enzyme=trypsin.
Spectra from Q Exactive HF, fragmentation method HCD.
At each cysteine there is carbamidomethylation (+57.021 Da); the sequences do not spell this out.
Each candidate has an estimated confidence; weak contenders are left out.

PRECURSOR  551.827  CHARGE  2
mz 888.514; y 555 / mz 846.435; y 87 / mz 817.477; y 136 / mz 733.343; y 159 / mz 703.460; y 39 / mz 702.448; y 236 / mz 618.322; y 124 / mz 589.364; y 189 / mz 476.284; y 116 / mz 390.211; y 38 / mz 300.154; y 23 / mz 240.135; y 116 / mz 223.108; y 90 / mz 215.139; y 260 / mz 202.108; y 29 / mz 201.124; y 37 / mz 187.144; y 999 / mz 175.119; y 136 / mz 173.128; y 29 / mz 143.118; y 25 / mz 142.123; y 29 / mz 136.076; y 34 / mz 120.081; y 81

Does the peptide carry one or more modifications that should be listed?
No, there is none to report.

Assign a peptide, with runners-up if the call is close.
TIADIITSIR
Conf.: 99%

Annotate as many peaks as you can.
173.13 -> internal-SI-CO, 175.12 -> y1, 187.14 -> a2, 201.12 -> internal-SI, 215.14 -> b2, 300.15 -> internal-IAD, 476.28 -> y4, 589.36 -> y5, 702.45 -> y6, 817.48 -> y7, 888.51 -> y8

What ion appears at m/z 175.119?
Assignment for m/z 175.119: y1, i.e. the last residue (R), charge 1+.

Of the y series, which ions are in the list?
y1, y4, y5, y6, y7 and y8.

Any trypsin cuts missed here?
None were missed.

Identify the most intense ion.
m/z 187.144 corresponds to a2, i.e. the first 2 residues (TI), charge 1+, minus CO.